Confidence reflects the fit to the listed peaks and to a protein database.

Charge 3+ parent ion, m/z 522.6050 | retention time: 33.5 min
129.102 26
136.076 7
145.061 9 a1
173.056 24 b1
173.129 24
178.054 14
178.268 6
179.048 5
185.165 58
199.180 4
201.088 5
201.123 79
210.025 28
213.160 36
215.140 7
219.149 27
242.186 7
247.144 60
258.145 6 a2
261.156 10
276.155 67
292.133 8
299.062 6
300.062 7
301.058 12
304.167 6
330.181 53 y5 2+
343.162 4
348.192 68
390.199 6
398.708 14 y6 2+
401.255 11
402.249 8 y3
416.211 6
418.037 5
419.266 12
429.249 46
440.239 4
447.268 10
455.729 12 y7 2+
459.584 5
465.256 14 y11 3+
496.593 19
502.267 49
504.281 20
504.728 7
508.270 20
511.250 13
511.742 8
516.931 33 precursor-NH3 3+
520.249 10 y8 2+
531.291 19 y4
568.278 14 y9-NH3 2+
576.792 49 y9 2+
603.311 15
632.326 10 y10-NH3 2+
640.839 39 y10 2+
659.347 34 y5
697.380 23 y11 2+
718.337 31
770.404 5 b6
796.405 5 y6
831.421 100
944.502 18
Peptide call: (carb)-ELKLENHQENLR (80%)
Neutral mass: 1564.793 Da

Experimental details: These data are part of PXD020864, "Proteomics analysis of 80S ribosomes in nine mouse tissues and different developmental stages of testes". Sample source (organism): Mus musculus. The proteins were cleaved with trypsin. Data were collected with HCD fragmentation on Orbitrap Fusion Lumos.